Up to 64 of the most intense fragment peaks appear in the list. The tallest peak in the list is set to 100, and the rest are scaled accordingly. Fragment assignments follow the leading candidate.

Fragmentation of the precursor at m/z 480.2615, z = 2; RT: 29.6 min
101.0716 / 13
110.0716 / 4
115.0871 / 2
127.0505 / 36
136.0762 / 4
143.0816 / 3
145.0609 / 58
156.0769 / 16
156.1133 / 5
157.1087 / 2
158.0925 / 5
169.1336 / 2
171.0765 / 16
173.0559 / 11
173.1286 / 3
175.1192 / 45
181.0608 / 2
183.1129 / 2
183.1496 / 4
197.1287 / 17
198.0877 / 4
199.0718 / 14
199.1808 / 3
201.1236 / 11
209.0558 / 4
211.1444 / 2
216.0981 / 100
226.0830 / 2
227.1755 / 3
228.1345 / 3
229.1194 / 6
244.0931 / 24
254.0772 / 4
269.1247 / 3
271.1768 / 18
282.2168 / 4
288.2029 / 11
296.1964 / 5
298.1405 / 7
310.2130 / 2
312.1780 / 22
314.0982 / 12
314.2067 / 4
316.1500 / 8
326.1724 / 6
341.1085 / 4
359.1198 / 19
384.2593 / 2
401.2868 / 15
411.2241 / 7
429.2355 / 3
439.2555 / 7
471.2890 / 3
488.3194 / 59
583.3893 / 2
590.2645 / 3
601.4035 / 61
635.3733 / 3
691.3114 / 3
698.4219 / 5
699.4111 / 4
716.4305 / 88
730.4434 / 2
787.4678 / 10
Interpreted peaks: a1 at 145.0609, y1-H2O at 157.1087, y1-NH3 at 158.0925, b1 at 173.0559, LS-CO internal at 173.1286, y1 at 175.1192, LS-H2O internal at 183.1129, II-CO internal at 199.1808, LS internal at 201.1236, a2 at 216.0981, b2-H2O at 226.0830, II internal at 227.1755, DL internal at 229.1194, b2 at 244.0931, y2-NH3 at 271.1768, y2 at 288.2029, LSI-H2O internal at 296.1964, DLS-H2O internal at 298.1405, LSI internal at 314.2067, DLS internal at 316.1500, b3-H2O at 341.1085, b3 at 359.1198, y3-NH3 at 384.2593, y3 at 401.2868, DLSI internal at 429.2355, y4-NH3 at 471.2890, y4 at 488.3194, y5-H2O at 583.3893, y5 at 601.4035, y6-H2O at 698.4219, y6-NH3 at 699.4111, y6 at 716.4305, y7 at 787.4678
Top candidate: (cam)-DADLSIIR
Assignment confidence: 80%
Alternative assignments: D(cam)ADLSIIR (10%)
Same sequence; the site is what is uncertain.

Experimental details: Species: Methylomonas sp. The study asks why a single-point mutation (L219M) in alanyl-tRNA synthetase raises lactate tolerance in the methanotroph Methylomonas sp. DH-1. Whole-cell proteomes of strains carrying wild-type AlaRS or AlaRS L219M were compared under normal growth and lactate stress. Sample details: strain: DH-1; material: cells; medium: nitrate mineral salts medium with 20% methane. Protein cleavage by trypsin. Note that the data were acquired on Q Exactive Plus with HCD fragmentation.